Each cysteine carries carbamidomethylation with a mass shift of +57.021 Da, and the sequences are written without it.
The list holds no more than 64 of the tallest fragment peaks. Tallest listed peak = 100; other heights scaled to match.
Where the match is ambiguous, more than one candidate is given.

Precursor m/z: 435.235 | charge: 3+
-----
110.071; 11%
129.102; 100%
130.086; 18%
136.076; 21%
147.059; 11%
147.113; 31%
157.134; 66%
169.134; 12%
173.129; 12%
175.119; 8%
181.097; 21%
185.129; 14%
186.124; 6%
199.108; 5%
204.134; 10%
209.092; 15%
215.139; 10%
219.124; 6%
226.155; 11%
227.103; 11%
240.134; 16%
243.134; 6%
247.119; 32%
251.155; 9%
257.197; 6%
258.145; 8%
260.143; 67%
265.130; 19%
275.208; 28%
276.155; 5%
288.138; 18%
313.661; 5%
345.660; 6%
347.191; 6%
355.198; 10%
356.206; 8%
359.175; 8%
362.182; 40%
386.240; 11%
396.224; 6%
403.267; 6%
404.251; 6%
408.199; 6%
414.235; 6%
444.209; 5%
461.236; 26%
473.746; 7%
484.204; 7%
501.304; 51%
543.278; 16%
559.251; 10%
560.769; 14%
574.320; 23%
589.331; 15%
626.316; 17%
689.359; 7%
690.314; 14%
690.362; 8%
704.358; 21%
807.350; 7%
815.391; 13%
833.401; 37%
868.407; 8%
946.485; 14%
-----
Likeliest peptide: DGKLEM[Oxidation]IPEKK
Estimated confidence: secure, 99%
Other possibilities: nothing close
Elemental formula: C56H98N14O19S; Calculated mass: 1302.6853 Da; Share of listed intensity explained: 31%; Bond coverage: 7 of 10; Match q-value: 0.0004; Protein match: Formate dehydrogenase, subunit alpha FdhA (fdhA2, A0AA86E0M0); Position in protein: 579-589; Protein's organism: Sulfurospirillum multivorans; Stretches of unproven order: D1-L4
Peak annotations: 129.102: y1-H2O; 501.304: y4; 147.113: y1; 275.208: y2; 130.086: y1-NH3; 626.316: b6-CH4SO; 543.278: b5; 690.314: b6; 386.240: y3-H2O; 251.155: y4++; 345.660: b6++; 414.235: b4; 396.224: b4-H2O; 257.197: y2-H2O; 404.251: y3; 199.108: b4-NH3++

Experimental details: The study's record names Sulfurospirillum multivorans and Sulfurospirillum cavolei NBRC 109482. Sample conditions: material: cells; extract: crude extract, short SDS gel cleanup. For digestion, trypsin was used. Peptides were fragmented with HCD and the spectra were recorded on Orbitrap Fusion.